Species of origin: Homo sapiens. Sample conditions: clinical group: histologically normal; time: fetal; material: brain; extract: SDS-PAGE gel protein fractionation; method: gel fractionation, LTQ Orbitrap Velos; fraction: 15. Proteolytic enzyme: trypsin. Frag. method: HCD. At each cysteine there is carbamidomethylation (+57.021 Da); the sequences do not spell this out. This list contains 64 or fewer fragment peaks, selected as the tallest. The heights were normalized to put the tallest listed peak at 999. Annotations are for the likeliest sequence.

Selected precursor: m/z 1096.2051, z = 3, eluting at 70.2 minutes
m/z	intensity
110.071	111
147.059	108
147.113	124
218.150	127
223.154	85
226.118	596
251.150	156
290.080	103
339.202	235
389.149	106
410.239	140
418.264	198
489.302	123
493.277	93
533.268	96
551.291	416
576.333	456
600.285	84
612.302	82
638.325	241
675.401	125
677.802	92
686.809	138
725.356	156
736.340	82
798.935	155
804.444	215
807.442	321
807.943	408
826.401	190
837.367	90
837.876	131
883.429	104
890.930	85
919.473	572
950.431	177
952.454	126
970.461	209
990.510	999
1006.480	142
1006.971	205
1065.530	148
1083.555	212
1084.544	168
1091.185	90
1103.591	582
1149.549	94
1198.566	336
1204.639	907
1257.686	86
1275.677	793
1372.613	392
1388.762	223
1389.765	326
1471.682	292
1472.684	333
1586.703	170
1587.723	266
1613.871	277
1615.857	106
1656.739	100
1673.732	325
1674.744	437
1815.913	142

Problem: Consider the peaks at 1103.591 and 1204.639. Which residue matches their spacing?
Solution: Between the peaks lies a gap of 101.048, matching threonine (T), for which the residue mass is 101.048.

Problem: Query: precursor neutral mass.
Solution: First m/z − 1.00728, then × 3: 3285.593 Da.

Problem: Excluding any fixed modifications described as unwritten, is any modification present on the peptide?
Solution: Affirmative: carbamylation on the N-terminus.

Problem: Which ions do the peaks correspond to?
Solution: 147.113: y1, 218.150: y2, 418.264: y4, 489.302: y5, 576.333: y6, 675.401: y7, 804.444: y8, 919.473: y9, 990.510: y10, 1103.591: y11, 1204.639: y12, 1275.677: y13, 1388.762: y14, 1613.871: y16, 807.442: y16++, 1372.613: b13, 686.809: b13++, 1471.682: b14, 736.340: b14++, 1586.703: b15, 1673.732: b16, 837.367: b16++, 677.802: b13-H2O++, 226.118: int(PQ), 339.202: int(PQL), 410.239: int(PQLA), 110.071: H immonium, 807.943: y16++ isotope, 837.876: b16++ isotope, 1389.765: y14 isotope, 1472.684: b14 isotope, 1674.744: b16 isotope

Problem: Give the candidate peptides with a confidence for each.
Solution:
- (carb)-HLSNVSSTGSIDMVDSPQLATLADEVSASLAK	firm

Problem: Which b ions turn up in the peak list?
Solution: b13, b14, b15 and b16.

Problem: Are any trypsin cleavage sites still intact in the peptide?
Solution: Zero missed sites.